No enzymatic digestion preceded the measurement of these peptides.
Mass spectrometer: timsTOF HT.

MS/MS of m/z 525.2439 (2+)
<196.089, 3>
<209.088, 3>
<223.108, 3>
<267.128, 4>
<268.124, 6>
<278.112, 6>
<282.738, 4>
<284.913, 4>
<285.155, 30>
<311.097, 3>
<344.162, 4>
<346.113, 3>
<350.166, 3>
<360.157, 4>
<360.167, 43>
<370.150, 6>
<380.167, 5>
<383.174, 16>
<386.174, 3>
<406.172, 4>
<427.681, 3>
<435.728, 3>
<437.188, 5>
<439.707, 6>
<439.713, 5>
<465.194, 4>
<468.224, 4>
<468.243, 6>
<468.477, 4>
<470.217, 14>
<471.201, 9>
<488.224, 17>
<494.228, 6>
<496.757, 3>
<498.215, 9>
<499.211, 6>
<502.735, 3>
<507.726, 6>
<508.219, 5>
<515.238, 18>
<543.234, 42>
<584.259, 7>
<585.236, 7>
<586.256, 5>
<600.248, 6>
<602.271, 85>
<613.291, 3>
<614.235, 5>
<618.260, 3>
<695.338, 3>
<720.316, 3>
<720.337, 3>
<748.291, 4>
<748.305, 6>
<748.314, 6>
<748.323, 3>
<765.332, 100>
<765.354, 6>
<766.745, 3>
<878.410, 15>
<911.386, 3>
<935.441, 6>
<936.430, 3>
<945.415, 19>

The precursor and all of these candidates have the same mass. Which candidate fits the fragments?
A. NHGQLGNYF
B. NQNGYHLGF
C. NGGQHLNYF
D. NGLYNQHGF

Select D (NGLYNQHGF).

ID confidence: confident, 99%
What each peak is: 223.108 -> y2+ | 278.112 -> internal-YN | 285.155 -> b3+ | 360.167 -> y3+ | 380.167 -> internal-NQH | 383.174 -> y6++ | 406.172 -> internal-YNQ | 437.188 -> internal-NQHG | 439.713 -> y7++ | 468.224 -> y8++ | 470.217 -> y4-H2O+ | 471.201 -> y4-NH3+ | 488.224 -> y4+ | 543.234 -> internal-YNQH | 585.236 -> y5-NH3+ | 602.271 -> y5+ | 748.305 -> y6-NH3+ | 765.332 -> y6+ | 878.410 -> y7+ | 935.441 -> y8+